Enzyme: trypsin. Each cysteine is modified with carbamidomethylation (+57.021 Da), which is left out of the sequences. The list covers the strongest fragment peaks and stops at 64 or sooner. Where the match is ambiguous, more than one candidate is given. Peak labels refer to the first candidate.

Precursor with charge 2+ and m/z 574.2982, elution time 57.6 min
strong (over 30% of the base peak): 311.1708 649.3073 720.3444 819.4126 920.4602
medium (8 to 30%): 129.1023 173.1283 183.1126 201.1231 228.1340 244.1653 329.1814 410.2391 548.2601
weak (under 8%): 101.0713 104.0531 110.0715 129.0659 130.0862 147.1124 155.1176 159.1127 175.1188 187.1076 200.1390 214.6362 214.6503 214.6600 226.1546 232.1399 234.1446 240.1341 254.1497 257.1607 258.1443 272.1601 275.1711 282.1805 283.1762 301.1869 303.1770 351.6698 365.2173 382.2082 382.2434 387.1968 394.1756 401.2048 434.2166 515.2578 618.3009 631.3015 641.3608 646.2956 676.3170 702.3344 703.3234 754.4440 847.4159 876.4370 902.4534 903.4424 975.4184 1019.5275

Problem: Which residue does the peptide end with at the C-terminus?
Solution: R = arginine.

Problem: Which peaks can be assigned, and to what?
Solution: 175.12 y1; 232.14 y2; 303.18 y3; 434.22 y4; 548.26 y5; 649.31 y6; 720.34 y7; 819.41 y8; 920.46 y9; 1019.53 y10; 129.07 b2; 228.13 b3; 329.18 b4; 631.30 y6-H2O; 702.33 y7-H2O; 703.32 y7-NH3; 351.67 y7-H2O^2; 401.20 y8-H2O^2; 902.45 y9-H2O; 903.44 y9-NH3; 311.17 b4-H2O; 410.24 b5-H2O; 101.07 a2; 200.14 a3; 301.19 a4; 173.13 VT-CO internal; 183.11 VT-H2O internal; 201.12 VT internal; 254.15 AVT-H2O internal; 272.16 AVT internal; 104.05 imm M

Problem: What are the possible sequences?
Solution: GAVTVATNMAGR (confident)

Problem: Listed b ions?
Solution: b2, b3 and b4.

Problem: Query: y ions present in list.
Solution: y1, y2, y3, y4, y5, y6, y7, y8, y9 and y10.

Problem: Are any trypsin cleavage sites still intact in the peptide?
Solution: It has none.

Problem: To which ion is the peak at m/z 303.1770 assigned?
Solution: Peak m/z 303.1770 -> y3: the last 3 residues (AGR), charge 1+.